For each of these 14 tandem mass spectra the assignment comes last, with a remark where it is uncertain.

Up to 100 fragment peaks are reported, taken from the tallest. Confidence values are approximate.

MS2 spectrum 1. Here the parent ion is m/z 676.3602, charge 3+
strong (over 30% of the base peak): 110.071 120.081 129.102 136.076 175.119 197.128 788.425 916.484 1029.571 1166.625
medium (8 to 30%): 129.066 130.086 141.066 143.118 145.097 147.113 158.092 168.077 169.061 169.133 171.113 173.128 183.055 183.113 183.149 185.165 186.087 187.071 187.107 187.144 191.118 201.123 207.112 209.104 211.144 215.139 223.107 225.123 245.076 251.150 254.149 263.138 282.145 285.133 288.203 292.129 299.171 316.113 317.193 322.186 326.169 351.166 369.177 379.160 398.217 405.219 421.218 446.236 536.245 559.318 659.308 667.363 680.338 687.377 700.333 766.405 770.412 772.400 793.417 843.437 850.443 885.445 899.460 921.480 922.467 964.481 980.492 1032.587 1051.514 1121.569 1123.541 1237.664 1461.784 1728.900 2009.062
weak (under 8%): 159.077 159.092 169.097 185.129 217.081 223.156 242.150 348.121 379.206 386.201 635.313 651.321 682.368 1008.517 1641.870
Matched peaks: 110.071 [imm(H)]; 136.076 [imm(Y)]; 1166.625 [y10]; 175.119 [y1]; 916.484 [y8]; 1029.571 [y9]; 788.425 [y7]; 186.087 [b2]; 201.123 [internal IS]; 1237.664 [y11]; 1461.784 [y13-NH3]; 173.128 [internal IS-CO]; 1728.900 [y15]; 843.437 [b8-H2O]; 168.077 [b2-H2O]; 282.145 [b3-NH3]; 369.177 [b4-NH3]; 322.186 [internal IAH]; 251.150 [internal HL]; 659.308 [b6-H2O]; 980.492 [b9-H2O]; 209.104 [internal AH]; 317.193 [y3]; 158.092 [a2]; 299.171 [b3]; 292.129 [internal YQ]; 559.318 [y5]; 143.118 [internal GI-CO]; 169.061 [b2-NH3]; 667.363 [y12-NH3++]; 183.113 [internal IS-H2O]; 899.460 [y8-NH3]; 379.160 [internal SYQ]; 772.400 [b7-H2O]; 171.113 [internal GI]; 446.236 [y4]; 687.377 [y6]; 770.412 [y7-H2O]; 1641.870 [y14]; 379.206 [internal HLQ]; 242.150 [internal QI]; 386.201 [b4]; 223.156 [internal HL-CO]; 185.129 [internal IA]
Best hit: QGISYQIAHLQTQLEAAR
Probability: 0.99
Formula: C88H143N27O28; Matched intensity: 54%; Cleavages seen: 13 of 17; Neutral mass: 2026.059 Da; Specificity: one end was not made by the enzyme

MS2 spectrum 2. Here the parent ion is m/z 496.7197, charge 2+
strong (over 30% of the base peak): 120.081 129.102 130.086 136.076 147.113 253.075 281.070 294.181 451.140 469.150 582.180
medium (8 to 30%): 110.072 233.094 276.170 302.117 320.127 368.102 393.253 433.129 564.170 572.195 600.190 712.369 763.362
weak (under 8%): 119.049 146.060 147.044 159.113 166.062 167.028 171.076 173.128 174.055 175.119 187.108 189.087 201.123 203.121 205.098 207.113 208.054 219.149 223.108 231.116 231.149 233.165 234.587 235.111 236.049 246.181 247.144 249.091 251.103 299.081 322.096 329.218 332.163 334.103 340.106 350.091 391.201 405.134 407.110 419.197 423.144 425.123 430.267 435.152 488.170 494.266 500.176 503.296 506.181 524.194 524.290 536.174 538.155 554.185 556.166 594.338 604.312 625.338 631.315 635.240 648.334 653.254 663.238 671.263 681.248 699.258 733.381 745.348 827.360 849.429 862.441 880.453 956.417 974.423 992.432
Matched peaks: 253.075 [a2]; 120.081 [imm(F)]; 451.140 [b4-H2O]; 147.113 [y1]; 129.102 [y1-H2O]; 130.086 [y1-NH3]; 469.150 [b4]; 281.070 [b2]; 294.181 [y2]; 582.180 [b5-H2O]; 600.190 [b5]; 368.102 [b3]; 712.369 [y6]; 302.117 [internal STM-H2O]; 110.072 [imm(H)]; 233.094 [internal TM]; 320.127 [internal STM]; 572.195 [a5]; 393.253 [y3]; 276.170 [y2-H2O]; 350.091 [b3-H2O]; 699.258 [b6]; 681.248 [b6-H2O]; 419.197 [internal STMV]; 625.338 [y5]; 992.432 [precursor]; 524.290 [y4]; 332.163 [internal TMV]; 340.106 [a3]; 671.263 [a6]; 205.098 [internal TM-CO]; 219.149 [internal VF-CO]; 231.116 [internal MV]; 203.121 [internal MV-CO]; 189.087 [internal ST]; 171.076 [internal ST-H2O]; 247.144 [internal VF]; 849.429 [y7]
Best hit: C[Pyro-carbamidomethyl]HSTMVFK
Probability: 0.90
Matched intensity: 76%; Cleavages seen: 7 of 7; Neutral mass: 991.425 Da

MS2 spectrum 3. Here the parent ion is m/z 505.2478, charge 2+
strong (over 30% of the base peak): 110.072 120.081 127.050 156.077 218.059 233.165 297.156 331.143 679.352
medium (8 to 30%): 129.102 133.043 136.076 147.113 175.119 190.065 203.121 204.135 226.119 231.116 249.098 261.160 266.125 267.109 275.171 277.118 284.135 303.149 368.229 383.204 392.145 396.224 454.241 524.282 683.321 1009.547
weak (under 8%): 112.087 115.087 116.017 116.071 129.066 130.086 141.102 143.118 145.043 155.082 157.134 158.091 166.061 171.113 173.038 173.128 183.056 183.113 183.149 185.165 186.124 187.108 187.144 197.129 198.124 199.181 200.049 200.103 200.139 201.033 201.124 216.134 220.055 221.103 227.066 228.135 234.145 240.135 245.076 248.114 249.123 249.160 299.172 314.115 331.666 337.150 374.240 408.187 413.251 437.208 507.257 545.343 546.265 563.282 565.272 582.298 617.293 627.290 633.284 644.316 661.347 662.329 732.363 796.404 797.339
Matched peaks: 218.059 [b2]; 679.352 [y6]; 331.143 [b3]; 156.077 [y1]; 110.072 [imm(H)]; 297.156 [internal PQA]; 267.109 [y2-NH3]; 396.224 [internal GLPQ]; 190.065 [a2]; 284.135 [y2]; 454.241 [y4]; 524.282 [internal PQAVQ]; 133.043 [a1]; 266.125 [y2-H2O]; 303.149 [a3]; 383.204 [y3]; 565.272 [y5-NH3]; 299.172 [internal QAV]; 331.666 [y6-NH3++]; 582.298 [y5]; 200.049 [b2-H2O]; 662.329 [y6-NH3]; 627.290 [b6]
Best hit: C[Carbamidomethyl]GLPQAVQH
Probability: 0.99
Formula: C42H68N14O13S; Matched intensity: 47%; Cleavages seen: 7 of 8; Neutral mass: 1008.481 Da; Specificity: one end was not made by the enzyme

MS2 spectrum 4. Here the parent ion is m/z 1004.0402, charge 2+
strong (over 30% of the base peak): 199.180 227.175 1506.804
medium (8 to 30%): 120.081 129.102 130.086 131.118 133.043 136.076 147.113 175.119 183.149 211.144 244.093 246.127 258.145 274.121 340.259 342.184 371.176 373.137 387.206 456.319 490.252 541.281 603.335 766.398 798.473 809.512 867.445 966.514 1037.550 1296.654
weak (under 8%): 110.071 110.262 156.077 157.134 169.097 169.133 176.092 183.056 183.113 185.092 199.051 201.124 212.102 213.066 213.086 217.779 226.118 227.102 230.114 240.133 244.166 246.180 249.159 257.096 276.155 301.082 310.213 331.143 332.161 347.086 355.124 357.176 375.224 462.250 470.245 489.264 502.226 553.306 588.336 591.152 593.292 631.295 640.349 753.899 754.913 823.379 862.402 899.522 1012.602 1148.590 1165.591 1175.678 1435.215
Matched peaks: 227.175 [b2]; 199.180 [a2]; 211.144 [internal PL]; 274.121 [internal LC[Carbamidomethyl]]; 371.176 [internal LC[Carbamidomethyl]P]; 129.102 [y1-H2O]; 183.149 [internal PL-CO]; 340.259 [b3]; 867.445 [y7]; 136.076 [imm(Y)]; 147.113 [y1]; 1037.550 [y9]; 342.184 [internal PLM]; 541.281 [internal PLMQA]; 1296.654 [y11]; 133.043 [imm(C(cam))]; 766.398 [y6]; 246.127 [internal LC[Carbamidomethyl]-CO]; 387.206 [internal ILC[Carbamidomethyl]]; 490.252 [y4]; 603.335 [y5]; 130.086 [y1-NH3]; 258.145 [y2-H2O]; 966.514 [y8]; 276.155 [y2]; 1148.590 [y10-NH3]; 470.245 [internal PLMQ]; 640.349 [internal PLMQAV]; 331.143 [internal MQA]; 375.224 [y3]; 201.124 [internal VT]; 753.899 [y13++]; 183.113 [internal VT-H2O]
Best hit: IILC[Carbamidomethyl]PLMQAVTYIDVEK as its M+1 isotope
Probability: 0.99
Formula: C91H152N20O26S2; Matched intensity: 66%; Cleavages seen: 13 of 16; Neutral mass: 2006.066 Da (M+1 peak)

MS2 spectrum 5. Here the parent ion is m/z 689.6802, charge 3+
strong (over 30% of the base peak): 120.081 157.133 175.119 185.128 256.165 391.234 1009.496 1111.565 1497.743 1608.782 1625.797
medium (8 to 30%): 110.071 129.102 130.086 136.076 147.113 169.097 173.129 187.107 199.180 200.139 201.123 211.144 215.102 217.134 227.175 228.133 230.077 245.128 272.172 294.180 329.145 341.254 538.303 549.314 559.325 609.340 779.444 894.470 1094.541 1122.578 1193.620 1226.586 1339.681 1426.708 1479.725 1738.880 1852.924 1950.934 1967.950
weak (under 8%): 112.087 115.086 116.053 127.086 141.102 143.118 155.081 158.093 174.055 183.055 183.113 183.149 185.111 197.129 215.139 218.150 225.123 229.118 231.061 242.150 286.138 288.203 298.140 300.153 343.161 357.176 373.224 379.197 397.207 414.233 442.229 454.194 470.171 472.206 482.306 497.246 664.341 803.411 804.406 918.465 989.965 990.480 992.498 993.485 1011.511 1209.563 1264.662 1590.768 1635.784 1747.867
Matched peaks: 1497.743 [y12]; 1625.797 [y13]; 1111.565 [y8]; 1608.782 [y13-NH3]; 120.081 [imm(F)]; 175.119 [y1]; 329.145 [b3]; 215.102 [b2]; 1852.924 [y15]; 1426.708 [y11]; 549.314 [y4]; 1738.880 [y14]; 1967.950 [y16]; 187.107 [a2]; 1226.586 [y9]; 1950.934 [y16-NH3]; 1479.725 [y12-H2O]; 1094.541 [y8-NH3]; 1339.681 [y10]; 414.233 [a4]; 158.093 [y1-NH3]; 993.485 [y7-NH3]; 664.341 [y5]; 804.406 [y13-H2O++]; 1209.563 [y9-NH3]; 343.161 [internal DNL]; 442.229 [b4]; 497.246 [y7-NH3++]; 803.411 [y6-NH3]; 992.498 [y7-H2O]; 112.087 [imm(R-NH3)]
Best hit: VDNLQASLDTW[Trp->Kynurenin]RDFLNR
Probability: 0.90
Formula: C89H139N27O30; Matched intensity: 37%; Cleavages seen: 12 of 16; Neutral mass: 2066.019 Da

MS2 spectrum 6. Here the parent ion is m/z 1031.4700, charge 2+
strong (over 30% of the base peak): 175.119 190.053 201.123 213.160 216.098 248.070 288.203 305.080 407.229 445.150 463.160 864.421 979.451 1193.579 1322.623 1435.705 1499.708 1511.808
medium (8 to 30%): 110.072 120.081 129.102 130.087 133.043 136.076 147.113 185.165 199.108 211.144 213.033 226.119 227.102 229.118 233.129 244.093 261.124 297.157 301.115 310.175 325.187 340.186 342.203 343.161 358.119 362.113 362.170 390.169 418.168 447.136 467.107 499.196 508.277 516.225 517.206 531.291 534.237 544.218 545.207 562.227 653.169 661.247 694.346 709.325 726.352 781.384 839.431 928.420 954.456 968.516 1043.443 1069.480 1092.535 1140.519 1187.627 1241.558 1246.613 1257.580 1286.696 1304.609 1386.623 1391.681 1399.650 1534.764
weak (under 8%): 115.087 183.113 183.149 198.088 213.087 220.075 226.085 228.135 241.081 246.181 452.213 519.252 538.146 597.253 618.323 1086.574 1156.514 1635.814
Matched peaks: 1435.705 [y12-CH4SO]; 445.150 [b4-H2O]; 248.070 [b2]; 1193.579 [y10-CH4SO]; 1322.623 [y11-CH4SO]; 175.119 [y1]; 864.421 [y7-CH4SO]; 1499.708 [y12]; 979.451 [y8-CH4SO]; 463.160 [b4]; 288.203 [y2]; 1386.623 [y11]; 1043.443 [y8]; 1257.580 [y10]; 544.218 [b5-H2O]; 1092.535 [y9-CH4SO]; 136.076 [imm(Y)]; 928.420 [y7]; 781.384 [y6]; 133.043 [imm(C(cam))]; 362.113 [b3]; 545.207 [b5-NH3]; 342.203 [internal VLE]; 694.346 [y5]; 531.291 [y4]; 534.237 [a5]; 562.227 [b5]; 220.075 [a2]; 1635.814 [y14-CH4SO]
Best hit: SC[Carbamidomethyl]NTVLETLDM[Oxidation]SYNEIR as its M+1 isotope
Probability: 0.99
Formula: C84H137N23O33S2; Matched intensity: 40%; Cleavages seen: 13 of 16; Neutral mass: 2060.925 Da (M+1 peak)

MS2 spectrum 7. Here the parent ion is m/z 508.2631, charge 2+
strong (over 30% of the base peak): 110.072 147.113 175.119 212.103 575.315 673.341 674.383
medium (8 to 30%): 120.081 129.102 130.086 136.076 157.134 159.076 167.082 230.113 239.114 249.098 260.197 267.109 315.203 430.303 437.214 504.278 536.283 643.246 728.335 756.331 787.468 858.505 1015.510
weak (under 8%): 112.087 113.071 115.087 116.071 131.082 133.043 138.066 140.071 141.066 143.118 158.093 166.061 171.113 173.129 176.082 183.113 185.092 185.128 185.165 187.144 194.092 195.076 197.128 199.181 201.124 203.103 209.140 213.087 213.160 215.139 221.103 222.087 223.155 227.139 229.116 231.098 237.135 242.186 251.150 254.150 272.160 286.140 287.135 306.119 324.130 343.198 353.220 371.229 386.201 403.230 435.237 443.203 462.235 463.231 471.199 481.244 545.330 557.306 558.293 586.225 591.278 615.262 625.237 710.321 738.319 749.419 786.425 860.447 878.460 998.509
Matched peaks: 110.072 [imm(H)]; 147.113 [y1]; 267.109 [b2]; 130.086 [y1-NH3]; 129.102 [y1-H2O]; 643.246 [b6]; 756.331 [b7]; 260.197 [y2]; 239.114 [a2]; 728.335 [a7]; 120.081 [imm(F)]; 249.098 [b2-H2O]; 430.303 [y4]; 749.419 [y7]; 586.225 [b5]; 545.330 [y5]; 471.199 [b4]; 878.460 [y8]; 286.140 [internal N[Deamidated]GI]; 306.119 [b3-H2O]; 738.319 [b7-H2O]; 242.186 [y2-H2O]; 443.203 [a4]; 324.130 [b3]; 860.447 [y8-H2O]; 625.237 [b6-H2O]
Best hit: HEGFN[Deamidated]GIIK
Probability: 0.99
Formula: C46H70N12O14; Matched intensity: 38%; Cleavages seen: 8 of 8; Neutral mass: 1014.512 Da

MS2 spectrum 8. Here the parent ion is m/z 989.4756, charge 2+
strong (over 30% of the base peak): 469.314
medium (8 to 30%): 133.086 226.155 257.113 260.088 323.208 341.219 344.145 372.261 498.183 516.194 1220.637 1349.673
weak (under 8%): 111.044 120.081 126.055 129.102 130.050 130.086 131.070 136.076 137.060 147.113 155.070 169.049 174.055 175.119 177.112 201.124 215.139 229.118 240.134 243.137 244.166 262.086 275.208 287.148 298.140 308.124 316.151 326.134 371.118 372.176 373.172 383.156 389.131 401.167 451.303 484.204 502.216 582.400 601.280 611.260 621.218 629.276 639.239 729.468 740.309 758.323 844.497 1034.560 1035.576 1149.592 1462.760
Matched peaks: 469.314 [y4]; 323.208 [y3-H2O]; 341.219 [y3]; 226.155 [y2-H2O]; 129.102 [y1-H2O]; 451.303 [y4-H2O]; 147.113 [y1]; 120.081 [imm(F)]; 229.118 [b2]; 130.086 [y1-NH3]; 844.497 [y7]; 201.124 [a2]; 244.166 [y2]
Best hit: EVKSENSDDEFEVKPPK as its M+1 isotope
Probability: 0.75
Neutral mass: 1976.937 Da (M+1 peak)

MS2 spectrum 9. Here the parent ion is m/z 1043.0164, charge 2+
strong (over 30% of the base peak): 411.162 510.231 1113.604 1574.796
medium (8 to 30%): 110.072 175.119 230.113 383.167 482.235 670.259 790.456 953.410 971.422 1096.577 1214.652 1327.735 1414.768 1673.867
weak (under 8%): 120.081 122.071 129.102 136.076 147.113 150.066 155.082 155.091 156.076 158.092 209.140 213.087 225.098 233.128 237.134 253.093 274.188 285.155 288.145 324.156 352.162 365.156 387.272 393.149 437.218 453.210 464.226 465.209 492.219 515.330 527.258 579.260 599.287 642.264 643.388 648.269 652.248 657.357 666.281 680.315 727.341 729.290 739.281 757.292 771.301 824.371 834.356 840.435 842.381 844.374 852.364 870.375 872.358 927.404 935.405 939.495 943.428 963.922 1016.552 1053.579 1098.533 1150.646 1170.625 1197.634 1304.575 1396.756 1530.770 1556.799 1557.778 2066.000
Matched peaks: 1113.604 [y9]; 1574.796 [y13]; 510.231 [b5]; 411.162 [b4]; 1214.652 [y10]; 482.235 [a5]; 383.167 [a4]; 1414.768 [y12]; 110.072 [imm(H)]; 1673.867 [y14]; 953.410 [b9-H2O]; 1327.735 [y11]; 175.119 [y1]; 670.259 [b6]; 790.456 [y6]; 1096.577 [y9-NH3]; 971.422 [b9]; 1016.552 [y8]; 870.375 [b8]; 852.364 [b8-H2O]; 757.292 [b7]; 253.093 [internal DH]; 237.134 [internal HV]; 739.281 [b7-H2O]; 492.219 [b5-H2O]; 209.140 [internal HV-CO]; 1557.778 [y13-NH3]; 225.098 [internal DH-CO]; 842.381 [a8]; 393.149 [b4-H2O]; 642.264 [a6]; 352.162 [internal DHV]; 727.341 [internal PPEFQQ]; 1197.634 [y10-NH3]; 643.388 [y5]; 274.188 [y2]; 387.272 [y3]; 943.428 [a9]; 1556.799 [y13-H2O]; 1396.756 [y12-H2O]; 120.081 [imm(F)]; 652.248 [b6-H2O]; 515.330 [y4]; 453.210 [internal TDHV]; 324.156 [internal PPE]; 158.092 [y1-NH3]
Best hit: GTDHVC[Carbamidomethyl]SLTPPEFQQLVR as its M+1 isotope
Probability: 0.99
Formula: C90H142N26O29S; Matched intensity: 83%; Cleavages seen: 13 of 17; Source protein: N-acetylneuraminate-9-phosphate synthase (LOC118274240, A0A2H1WCK3); Neutral mass: 2084.018 Da (M+1 peak)

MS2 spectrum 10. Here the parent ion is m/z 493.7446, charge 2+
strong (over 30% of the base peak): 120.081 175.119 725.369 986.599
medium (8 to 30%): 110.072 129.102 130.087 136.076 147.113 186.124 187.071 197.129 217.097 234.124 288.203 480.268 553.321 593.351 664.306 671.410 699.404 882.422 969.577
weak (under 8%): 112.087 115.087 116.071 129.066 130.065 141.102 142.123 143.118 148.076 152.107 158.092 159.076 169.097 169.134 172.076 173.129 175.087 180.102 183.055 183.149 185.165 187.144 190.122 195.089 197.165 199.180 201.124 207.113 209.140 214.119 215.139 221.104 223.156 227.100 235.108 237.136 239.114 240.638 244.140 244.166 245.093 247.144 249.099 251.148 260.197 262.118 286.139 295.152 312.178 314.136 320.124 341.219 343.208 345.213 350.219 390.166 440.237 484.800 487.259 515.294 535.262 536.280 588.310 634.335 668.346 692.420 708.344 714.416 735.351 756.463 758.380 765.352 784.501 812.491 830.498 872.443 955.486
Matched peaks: 175.119 [y1]; 120.081 [imm(F)]; 725.369 [y6]; 110.072 [imm(H)]; 234.124 [a2]; 553.321 [y4]; 286.139 [internal GDL]; 312.178 [y2]; 440.237 [y3]; 668.346 [y5]; 158.092 [y1-NH3]; 112.087 [imm(R-NH3)]; 262.118 [b2]; 295.152 [y2-NH3]; 245.093 [b2-NH3]; 872.443 [y7]; 708.344 [y6-NH3]; 320.124 [internal FGD]
Best hit: NFGDLQHR
Probability: 0.99
Formula: C42H63N15O13; Matched intensity: 31%; Cleavages seen: 7 of 7; Neutral mass: 985.475 Da

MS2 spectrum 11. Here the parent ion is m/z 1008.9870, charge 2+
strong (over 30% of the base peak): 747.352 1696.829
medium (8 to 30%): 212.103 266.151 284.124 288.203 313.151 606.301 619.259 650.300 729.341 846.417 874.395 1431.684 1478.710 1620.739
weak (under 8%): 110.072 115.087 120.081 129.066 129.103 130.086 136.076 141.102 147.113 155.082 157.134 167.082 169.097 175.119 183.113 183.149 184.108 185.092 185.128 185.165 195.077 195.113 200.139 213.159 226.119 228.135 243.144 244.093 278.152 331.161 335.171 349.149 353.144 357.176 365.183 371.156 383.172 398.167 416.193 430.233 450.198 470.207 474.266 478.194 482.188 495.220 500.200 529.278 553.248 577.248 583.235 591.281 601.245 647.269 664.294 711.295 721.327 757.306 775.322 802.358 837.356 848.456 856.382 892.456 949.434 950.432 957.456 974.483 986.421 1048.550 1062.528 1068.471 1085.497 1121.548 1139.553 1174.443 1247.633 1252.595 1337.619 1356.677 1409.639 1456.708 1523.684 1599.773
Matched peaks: 747.352 [y7]; 650.300 [y6]; 1620.739 [y15]; 284.124 [internal PGE]; 729.341 [y7-H2O]; 846.417 [y8]; 802.358 [y15-NH3++]; 365.183 [y3]; 120.081 [imm(F)]; 500.200 [internal PGESE]; 1121.548 [y10]; 495.220 [internal PNPGE]; 1252.595 [b12-NH3]; 147.113 [y1]; 647.269 [internal PGESEF]; 157.134 [a2]; 371.156 [internal PGES]; 601.245 [internal PPGMSM]; 553.248 [y5]; 129.103 [y1-H2O]; 1337.619 [y12]; 130.086 [y1-NH3]; 470.207 [internal PPGMS]; 957.456 [y9-NH3]; 383.172 [internal PPGM]; 185.128 [b2]; 974.483 [y9]; 278.152 [y2]; 398.167 [internal NPGE]; 1523.684 [y14]
Best hit: ALPNPGESEFQVPPGMSMK as its M+1 isotope
Probability: 0.99
Formula: C88H138N22O28S2; Matched intensity: 41%; Cleavages seen: 13 of 18; Neutral mass: 2015.959 Da (M+1 peak)

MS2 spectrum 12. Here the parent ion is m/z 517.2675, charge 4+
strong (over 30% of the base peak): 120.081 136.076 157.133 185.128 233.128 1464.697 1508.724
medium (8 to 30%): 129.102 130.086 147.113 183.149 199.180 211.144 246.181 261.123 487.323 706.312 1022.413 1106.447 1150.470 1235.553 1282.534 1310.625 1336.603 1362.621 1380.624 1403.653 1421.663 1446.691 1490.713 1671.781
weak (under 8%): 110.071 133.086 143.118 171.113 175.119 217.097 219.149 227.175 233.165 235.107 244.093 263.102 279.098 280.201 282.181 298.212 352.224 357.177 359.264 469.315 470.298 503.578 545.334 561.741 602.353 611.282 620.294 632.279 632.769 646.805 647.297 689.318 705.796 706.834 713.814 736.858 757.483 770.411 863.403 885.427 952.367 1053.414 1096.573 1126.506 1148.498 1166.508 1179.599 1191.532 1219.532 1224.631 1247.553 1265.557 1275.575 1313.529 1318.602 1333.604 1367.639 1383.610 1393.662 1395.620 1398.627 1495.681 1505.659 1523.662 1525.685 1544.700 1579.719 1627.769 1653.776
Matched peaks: 157.133 [a2]; 233.128 [internal PY-CO]; 185.128 [b2]; 136.076 [imm(Y)]; 1508.724 [y13]; 1464.697 [b13]; 1490.713 [y13-H2O]; 147.113 [y1]; 129.102 [y1-H2O]; 261.123 [internal PY]; 130.086 [y1-NH3]; 1446.691 [b13-H2O]; 1310.625 [y11]; 199.180 [internal LL-CO]; 183.149 [internal LP-CO]; 246.181 [y2]; 211.144 [internal LP]; 1671.781 [y14]; 487.323 [y4]; 470.298 [y4-NH3]; 1393.662 [y12-H2O]; 298.212 [b3]; 602.353 [y5]; 359.264 [y3]; 1653.776 [y14-H2O]; 244.093 [internal DQ]; 1579.719 [b14]; 647.297 [y11-NH3++]; 620.294 [y10++]; 1126.506 [y9]; 646.805 [y11-H2O++]; 280.201 [b3-H2O]; 357.177 [internal DQL]; 227.175 [internal LL]; 469.315 [y4-H2O]
Best hit: ALLPYPTAITQQEDQLVK plus a calcium ion in place of two protons (+37.947 Da), site not determined
Probability: 0.90
Neutral mass: 2065.041 Da

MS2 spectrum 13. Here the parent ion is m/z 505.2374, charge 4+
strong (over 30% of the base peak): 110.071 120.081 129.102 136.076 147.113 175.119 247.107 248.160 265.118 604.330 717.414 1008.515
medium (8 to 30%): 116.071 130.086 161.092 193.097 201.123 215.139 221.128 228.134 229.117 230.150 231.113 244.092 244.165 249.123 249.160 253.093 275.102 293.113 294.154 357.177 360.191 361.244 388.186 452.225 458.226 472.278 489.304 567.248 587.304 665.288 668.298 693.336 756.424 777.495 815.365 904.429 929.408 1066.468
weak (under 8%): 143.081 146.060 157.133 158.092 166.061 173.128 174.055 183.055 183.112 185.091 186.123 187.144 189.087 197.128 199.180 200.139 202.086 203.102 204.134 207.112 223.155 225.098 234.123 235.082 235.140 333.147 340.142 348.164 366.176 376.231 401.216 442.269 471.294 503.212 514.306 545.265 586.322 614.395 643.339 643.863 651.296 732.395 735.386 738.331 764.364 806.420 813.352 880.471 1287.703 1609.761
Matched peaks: 136.076 [imm(Y)]; 110.071 [imm(H)]; 120.081 [imm(F)]; 175.119 [y1]; 452.225 [y3]; 1066.468 [y8]; 929.408 [y7]; 668.298 [y5]; 161.092 [a2]; 567.248 [y4]; 815.365 [y6]; 294.154 [internal HGV]; 545.265 [b10++]; 189.087 [b2]; 1609.761 [y13]; 158.092 [y1-NH3]; 348.164 [y2-NH3]
Best hit: TSGYHGVHIHNFTDSW[Trp->Kynurenin]R
Probability: 0.75
Neutral mass: 2016.920 Da

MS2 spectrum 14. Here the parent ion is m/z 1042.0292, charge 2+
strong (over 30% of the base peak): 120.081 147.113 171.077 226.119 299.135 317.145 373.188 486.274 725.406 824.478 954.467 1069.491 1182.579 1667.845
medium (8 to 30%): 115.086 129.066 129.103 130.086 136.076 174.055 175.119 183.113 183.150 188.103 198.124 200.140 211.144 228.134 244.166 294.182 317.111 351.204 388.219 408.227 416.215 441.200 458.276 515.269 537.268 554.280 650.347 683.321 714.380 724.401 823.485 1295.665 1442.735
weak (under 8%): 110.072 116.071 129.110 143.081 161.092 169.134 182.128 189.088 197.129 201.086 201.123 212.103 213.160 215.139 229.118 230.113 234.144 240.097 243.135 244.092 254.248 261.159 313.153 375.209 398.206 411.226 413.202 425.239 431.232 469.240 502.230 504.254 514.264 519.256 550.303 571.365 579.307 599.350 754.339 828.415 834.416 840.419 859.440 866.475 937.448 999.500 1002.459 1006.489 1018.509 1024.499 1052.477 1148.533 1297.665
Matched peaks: 299.135 [b3-H2O]; 317.145 [b3]; 1667.845 [y13]; 226.119 [internal PQ]; 373.188 [internal PQF]; 171.077 [b2-H2O]; 1182.579 [y9]; 954.467 [y7]; 486.274 [internal PQFI]; 147.113 [y1]; 120.081 [imm(F)]; 1069.491 [y8]; 129.103 [y1-H2O]; 200.140 [internal QV-CO]; 408.227 [y3]; 1295.665 [y10]; 416.215 [b4]; 294.182 [y2]; 130.086 [y1-NH3]; 198.124 [internal PQ-CO]; 650.347 [y5]; 537.268 [y4]; 1442.735 [y11]; 714.380 [internal PQFILD]; 388.219 [a4]; 228.134 [internal QV]; 230.113 [internal TQ]; 189.088 [b2]; 244.092 [internal EN]; 169.134 [internal VP-CO]; 212.103 [internal TQ-H2O]; 229.118 [internal LD]; 201.123 [internal LD-CO]; 1052.477 [y8-NH3]; 840.419 [y6]; 398.206 [b4-H2O]; 937.448 [y7-NH3]; 261.159 [internal FI]; 834.416 [y13++]; 519.256 [y4-H2O]; 243.135 [internal LE]; 161.092 [a2]; 197.129 [internal VP]; 215.139 [internal LE-CO]
Best hit: STQVPQFILDNW[Trp->Kynurenin]LENFK
Probability: 0.90
Formula: C96H143N23O29; Matched intensity: 66%; Cleavages seen: 14 of 16; Neutral mass: 2082.044 Da

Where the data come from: The study covers Spodoptera frugiperda and Trichoplusia ni. The proteins underwent trypsin digestion. These are deconvoluted peaks, so an ion of higher charge, the precursor included, can appear at its 1+ m/z.